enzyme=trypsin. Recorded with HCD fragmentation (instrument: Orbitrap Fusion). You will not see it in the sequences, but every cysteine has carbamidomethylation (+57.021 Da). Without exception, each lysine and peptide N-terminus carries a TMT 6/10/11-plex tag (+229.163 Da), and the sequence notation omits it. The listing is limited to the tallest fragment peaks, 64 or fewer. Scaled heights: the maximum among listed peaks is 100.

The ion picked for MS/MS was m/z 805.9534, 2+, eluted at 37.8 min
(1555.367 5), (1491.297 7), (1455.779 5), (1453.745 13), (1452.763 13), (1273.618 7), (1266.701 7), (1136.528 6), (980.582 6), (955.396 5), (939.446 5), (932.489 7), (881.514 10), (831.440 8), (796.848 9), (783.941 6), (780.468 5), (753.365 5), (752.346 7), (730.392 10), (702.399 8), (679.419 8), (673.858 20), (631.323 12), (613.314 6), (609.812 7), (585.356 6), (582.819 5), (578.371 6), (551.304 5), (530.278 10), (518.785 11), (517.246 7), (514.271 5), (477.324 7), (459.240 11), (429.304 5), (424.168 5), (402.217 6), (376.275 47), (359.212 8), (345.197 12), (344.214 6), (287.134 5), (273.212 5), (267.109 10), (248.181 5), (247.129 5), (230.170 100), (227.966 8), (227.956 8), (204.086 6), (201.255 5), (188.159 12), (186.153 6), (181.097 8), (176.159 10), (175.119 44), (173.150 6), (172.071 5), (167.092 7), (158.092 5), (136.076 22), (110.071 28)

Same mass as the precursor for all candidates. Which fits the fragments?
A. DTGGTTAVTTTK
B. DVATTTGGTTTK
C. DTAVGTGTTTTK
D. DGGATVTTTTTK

Candidate D. b and y ion matches: 7 for A, 7 for B, 9 for C and 16 for D.

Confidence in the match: 99%
Peaks accounted for: 376.275 [y1] | 477.324 [y2] | 578.371 [y3] | 679.419 [y4] | 780.468 [y5] | 881.514 [y6] | 980.582 [y7] | 1266.701 [y11] | 345.197 [b1] | 402.217 [b2] | 459.240 [b3] | 530.278 [b4] | 631.323 [b5] | 730.392 [b6] | 831.440 [b7] | 932.489 [b8] | 613.314 [b5-H2O] | 702.399 [a6] | 287.134 [internal-GGAT] | 230.170 [intact tag]